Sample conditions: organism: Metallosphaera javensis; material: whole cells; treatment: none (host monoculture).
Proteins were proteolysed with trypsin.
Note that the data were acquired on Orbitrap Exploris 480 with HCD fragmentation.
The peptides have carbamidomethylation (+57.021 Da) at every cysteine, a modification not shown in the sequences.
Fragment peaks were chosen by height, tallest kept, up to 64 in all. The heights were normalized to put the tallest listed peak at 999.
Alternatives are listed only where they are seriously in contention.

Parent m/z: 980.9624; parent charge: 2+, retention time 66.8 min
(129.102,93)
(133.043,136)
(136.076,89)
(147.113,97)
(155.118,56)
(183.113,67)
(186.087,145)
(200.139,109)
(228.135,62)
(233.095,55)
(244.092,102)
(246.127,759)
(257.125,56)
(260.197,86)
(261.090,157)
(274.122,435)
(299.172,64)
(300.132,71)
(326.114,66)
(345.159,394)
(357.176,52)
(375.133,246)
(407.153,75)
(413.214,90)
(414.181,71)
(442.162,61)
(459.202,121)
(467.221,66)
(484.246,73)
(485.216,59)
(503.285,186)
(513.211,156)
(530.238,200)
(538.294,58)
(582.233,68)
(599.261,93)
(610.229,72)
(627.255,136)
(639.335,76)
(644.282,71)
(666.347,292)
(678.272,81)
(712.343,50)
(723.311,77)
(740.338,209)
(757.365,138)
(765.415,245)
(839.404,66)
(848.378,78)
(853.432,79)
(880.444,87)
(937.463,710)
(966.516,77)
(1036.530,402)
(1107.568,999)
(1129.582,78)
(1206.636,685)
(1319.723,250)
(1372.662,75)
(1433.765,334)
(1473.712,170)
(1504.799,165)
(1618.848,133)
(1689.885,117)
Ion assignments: 147.11 y1 +K | 639.34 y5 | 853.43 y7 +DV | 966.52 y8 +I | 1129.58 y9 +Y | 1372.66 y11 +DQ | 1473.71 y12 +T | 261.09 b2 +ME | 375.13 b3 +N | 129.10 y1-H2O | 233.10 a2 | 136.08 imm Y
Ranked matches:
1. MENITDQYIDVTEYVK, 90%
Modifications: none
Precursor error: -1.7 ppm
Measured neutral mass: 1959.910 Da